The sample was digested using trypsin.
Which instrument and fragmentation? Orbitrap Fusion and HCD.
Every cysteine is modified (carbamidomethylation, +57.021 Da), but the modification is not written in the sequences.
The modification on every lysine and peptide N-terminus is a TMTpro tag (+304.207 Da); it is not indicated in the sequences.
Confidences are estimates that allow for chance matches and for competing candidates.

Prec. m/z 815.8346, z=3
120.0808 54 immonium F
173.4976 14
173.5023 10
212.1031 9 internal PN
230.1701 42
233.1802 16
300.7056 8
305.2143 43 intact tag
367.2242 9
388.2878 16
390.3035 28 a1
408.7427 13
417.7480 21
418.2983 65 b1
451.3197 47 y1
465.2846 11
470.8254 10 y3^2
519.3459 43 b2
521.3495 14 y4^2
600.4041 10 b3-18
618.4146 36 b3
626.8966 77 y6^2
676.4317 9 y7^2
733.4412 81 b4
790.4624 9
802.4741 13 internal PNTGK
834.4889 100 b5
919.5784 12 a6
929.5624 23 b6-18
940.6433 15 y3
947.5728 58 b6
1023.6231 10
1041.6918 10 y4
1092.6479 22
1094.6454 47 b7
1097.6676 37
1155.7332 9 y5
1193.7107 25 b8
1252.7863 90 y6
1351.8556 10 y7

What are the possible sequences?
LTVDTIFVPNTGKK (99%)

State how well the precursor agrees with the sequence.
The calculated m/z comes out at 815.8348, for an error of -0.2 ppm.

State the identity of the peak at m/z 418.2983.
That peak, m/z 418.2983, is b1: the first residue (L), charge 1+.

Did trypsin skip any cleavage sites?
1 skipped, after K13.

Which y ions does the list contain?
y1, y3, y4, y5, y6 and y7.